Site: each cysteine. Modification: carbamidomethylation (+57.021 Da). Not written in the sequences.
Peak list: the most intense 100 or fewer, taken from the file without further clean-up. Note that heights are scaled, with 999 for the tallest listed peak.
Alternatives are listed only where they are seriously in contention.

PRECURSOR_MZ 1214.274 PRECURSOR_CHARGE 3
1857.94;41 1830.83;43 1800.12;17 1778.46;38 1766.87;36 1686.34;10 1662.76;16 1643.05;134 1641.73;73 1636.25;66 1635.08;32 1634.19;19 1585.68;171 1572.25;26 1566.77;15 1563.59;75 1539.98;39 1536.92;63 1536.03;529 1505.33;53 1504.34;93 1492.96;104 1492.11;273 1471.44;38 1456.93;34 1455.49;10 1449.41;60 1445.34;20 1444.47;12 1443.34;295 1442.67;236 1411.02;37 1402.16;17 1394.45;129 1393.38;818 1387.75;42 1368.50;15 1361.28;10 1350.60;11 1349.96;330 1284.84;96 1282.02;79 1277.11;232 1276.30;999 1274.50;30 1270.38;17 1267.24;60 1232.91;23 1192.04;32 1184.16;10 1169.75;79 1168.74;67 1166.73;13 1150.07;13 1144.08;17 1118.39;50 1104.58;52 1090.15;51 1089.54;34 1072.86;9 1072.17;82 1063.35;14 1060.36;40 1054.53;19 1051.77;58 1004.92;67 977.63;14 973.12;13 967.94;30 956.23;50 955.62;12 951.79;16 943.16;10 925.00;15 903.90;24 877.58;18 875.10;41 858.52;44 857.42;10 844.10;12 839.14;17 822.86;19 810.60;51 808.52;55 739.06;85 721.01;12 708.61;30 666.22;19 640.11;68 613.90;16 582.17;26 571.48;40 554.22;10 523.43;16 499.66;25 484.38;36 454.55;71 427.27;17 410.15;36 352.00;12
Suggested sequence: EAGVDVSVVSM[Oxidation]PSFDLFEAQDAAYKEQVLPGAVR, 99%
Modifications: oxidation on M11; Formula: C161H250N40O54S; Theoretical neutral mass: 3639.7767 Da; Intensity explained: 50%; Bond coverage: 10 of 33; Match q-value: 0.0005; Protein: Transketolase (C8U37_12017, A0A2T5ID67); Position in protein: 575-608; Measured neutral mass: 3639.800 Da; Order not shown by the fragments: E1-V4, P12-S13, F14-E18, A19-R34
What each peak is: y23(2+) (1276.30) | y25(2+) (1393.38) | y28(2+) (1536.03) | y24(2+) (1349.96) | y27(2+) (1492.11) | y26(2+) (1442.67) | y29(2+) (1585.68) | y30(2+) (1643.05) | y23-H2O(2+) (1267.24) | y16(2+) (858.52) | b13 (1274.50)

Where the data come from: Origin (species): Trichococcus patagoniensis. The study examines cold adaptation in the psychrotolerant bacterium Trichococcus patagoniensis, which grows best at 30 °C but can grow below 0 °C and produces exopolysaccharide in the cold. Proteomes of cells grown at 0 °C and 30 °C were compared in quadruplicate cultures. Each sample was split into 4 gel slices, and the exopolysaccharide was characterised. Conditions of this sample: strain: DSM 18806T; material: cells; treatment: growth at 30 °C; extract: French press lysate, in-gel tryptic digest; fraction: gel slice a. Digested with trypsin. Which instrument and fragmentation? LTQ Orbitrap and CID. MS2 resolution: low (0.5 m/z tolerance).